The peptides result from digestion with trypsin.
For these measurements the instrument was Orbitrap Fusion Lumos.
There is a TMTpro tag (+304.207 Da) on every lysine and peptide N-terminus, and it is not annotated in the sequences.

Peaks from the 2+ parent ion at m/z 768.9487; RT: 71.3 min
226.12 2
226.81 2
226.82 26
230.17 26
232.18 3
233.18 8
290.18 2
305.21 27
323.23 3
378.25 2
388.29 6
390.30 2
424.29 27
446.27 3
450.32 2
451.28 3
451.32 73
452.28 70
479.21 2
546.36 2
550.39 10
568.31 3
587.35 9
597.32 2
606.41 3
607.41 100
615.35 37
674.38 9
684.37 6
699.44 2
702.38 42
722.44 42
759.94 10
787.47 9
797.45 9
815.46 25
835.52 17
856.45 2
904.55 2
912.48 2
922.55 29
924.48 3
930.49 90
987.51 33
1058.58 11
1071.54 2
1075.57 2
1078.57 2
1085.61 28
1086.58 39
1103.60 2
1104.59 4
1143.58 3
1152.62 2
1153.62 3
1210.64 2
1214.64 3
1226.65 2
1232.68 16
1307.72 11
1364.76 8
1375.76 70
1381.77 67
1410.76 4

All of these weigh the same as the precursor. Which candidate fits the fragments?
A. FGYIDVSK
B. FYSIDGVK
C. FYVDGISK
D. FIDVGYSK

B, namely FYSIDGVK. Matching the b and y ions to the spectrum gives 4 for A, 14 for B, 6 for C and 4 for D.

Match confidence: 0.99
Peak labels: 305.21 is intact tag, 424.29 is a1+, 451.32 is y1+, 452.28 is b1+, 479.21 is internal-YSID, 550.39 is y2+, 587.35 is a2+, 607.41 is y3+, 615.35 is b2+, 674.38 is a3+, 684.37 is b3-H2O+, 702.38 is b3+, 722.44 is y4+, 759.94 is precursor-H2O++, 787.47 is a4+, 797.45 is b4-H2O+, 815.46 is b4+, 835.52 is y5+, 904.55 is y6-H2O+, 912.48 is b5-H2O+, 922.55 is y6+, 930.49 is b5+, 987.51 is b6+, 1058.58 is a7+, 1085.61 is y7+, 1086.58 is b7+